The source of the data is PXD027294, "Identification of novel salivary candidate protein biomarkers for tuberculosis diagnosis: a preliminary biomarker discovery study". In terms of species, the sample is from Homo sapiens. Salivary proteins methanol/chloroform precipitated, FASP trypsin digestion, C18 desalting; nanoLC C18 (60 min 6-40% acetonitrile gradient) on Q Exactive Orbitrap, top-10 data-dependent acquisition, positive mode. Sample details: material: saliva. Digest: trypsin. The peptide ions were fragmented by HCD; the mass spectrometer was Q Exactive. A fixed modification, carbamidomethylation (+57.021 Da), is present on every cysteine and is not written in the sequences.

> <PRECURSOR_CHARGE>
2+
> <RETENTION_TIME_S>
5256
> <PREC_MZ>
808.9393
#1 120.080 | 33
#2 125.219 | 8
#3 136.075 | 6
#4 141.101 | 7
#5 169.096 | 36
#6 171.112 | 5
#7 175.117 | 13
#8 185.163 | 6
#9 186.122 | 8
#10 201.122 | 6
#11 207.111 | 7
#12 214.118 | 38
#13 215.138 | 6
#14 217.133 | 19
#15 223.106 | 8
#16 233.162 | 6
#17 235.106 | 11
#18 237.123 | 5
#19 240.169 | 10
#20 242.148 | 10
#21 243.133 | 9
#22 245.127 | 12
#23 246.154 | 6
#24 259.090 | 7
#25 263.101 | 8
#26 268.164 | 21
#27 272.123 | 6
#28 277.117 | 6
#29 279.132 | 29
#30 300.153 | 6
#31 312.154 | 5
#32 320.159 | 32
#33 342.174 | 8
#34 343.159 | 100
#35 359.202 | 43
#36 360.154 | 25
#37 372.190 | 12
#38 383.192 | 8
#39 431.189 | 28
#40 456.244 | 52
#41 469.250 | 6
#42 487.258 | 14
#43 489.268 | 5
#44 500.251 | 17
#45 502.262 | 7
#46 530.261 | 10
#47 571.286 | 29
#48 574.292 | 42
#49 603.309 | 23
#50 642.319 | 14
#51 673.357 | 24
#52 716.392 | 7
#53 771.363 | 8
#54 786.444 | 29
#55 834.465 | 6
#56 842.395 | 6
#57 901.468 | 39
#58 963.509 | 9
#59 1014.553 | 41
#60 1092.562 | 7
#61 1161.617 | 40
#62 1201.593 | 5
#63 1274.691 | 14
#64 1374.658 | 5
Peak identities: 175.117: y1, 359.202: y3, 487.258: y4, 574.292: y5, 673.357: y6, 786.444: y7, 901.468: y8, 1014.553: y9, 1161.617: y10, 1274.691: y11, 214.118: b2, 343.159: b3, 456.244: b4, 603.309: b5, 716.392: b6, 342.174: y3-NH3, 469.250: y4-H2O, 186.122: a2, 215.138: int(LE-CO), 243.133: int(LE), 489.268: int(LFLD), 120.080: immonium F
Matches: {"[Carbamyl]-GLELFLDLVSQPSR": "probable"}
Modifications: carbamylation on the N-terminus | Chemical formula: C72H117N19O23 | Calculated mass: 1615.8570 Da | Mass error: +4.4 ppm | Matched intensity: 55% | Backbone bonds with an ion: 11 of 13